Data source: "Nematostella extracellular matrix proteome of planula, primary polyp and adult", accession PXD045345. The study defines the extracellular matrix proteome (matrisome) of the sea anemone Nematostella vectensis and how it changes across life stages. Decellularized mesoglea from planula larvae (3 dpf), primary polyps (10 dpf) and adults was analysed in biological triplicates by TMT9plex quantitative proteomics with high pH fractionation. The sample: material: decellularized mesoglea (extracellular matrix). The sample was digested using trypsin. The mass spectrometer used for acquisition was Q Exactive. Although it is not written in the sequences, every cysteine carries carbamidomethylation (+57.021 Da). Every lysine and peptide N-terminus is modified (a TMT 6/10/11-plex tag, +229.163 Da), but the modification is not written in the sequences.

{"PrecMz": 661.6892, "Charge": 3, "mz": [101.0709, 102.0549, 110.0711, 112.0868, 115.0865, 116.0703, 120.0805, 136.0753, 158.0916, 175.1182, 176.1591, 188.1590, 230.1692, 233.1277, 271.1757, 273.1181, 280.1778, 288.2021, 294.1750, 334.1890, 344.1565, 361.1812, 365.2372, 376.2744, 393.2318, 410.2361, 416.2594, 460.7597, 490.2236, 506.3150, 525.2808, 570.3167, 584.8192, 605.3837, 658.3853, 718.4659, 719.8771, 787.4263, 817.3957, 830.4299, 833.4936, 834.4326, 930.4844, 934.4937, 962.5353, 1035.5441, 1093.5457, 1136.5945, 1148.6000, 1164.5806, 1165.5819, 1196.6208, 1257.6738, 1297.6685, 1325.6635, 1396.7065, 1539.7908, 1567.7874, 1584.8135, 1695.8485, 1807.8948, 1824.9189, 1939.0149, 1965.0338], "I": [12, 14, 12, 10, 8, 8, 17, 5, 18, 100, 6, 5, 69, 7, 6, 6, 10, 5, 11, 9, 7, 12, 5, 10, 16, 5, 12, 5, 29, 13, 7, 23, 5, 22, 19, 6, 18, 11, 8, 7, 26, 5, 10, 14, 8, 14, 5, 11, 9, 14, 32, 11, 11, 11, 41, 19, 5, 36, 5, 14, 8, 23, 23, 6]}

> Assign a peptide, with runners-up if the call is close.
SNRPYTTFELEQIR
Posterior probability: 99%

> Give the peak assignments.
- 101.0709: imm(Q)
- 102.0549: imm(E)
- 112.0868: imm(R-NH3)
- 120.0805: imm(F)
- 136.0753: imm(Y)
- 158.0916: y1-NH3+
- 175.1182: y1+
- 230.1692: whole tag
- 271.1757: y2-NH3+
- 288.2021: y2+
- 294.1750: b3++
- 334.1890: b4-NH3++
- 416.2594: y3+
- 525.2808: b7++
- 570.3167: b3-NH3+
- 658.3853: y5+
- 719.8771: b10++
- 787.4263: y6+
- 830.4299: b5-NH3+
- 934.4937: y7+
- 1035.5441: y8+
- 1136.5945: y9+
- 1196.6208: b8+
- 1297.6685: a9+
- 1325.6635: b9+
- 1396.7065: y11+
- 1539.7908: a11+
- 1567.7874: b11+
- 1695.8485: b12+

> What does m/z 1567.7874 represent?
For m/z 1567.7874, the assignment is b11+: the first 11 residues (SNRPYTTFELE), charge 1+.

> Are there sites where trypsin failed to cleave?
There are none.

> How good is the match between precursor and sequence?
Calculation gives m/z 661.6881, hence an error of +1.7 ppm.

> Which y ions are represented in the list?
y1, y2, y3, y5, y6, y7, y8, y9 and y11.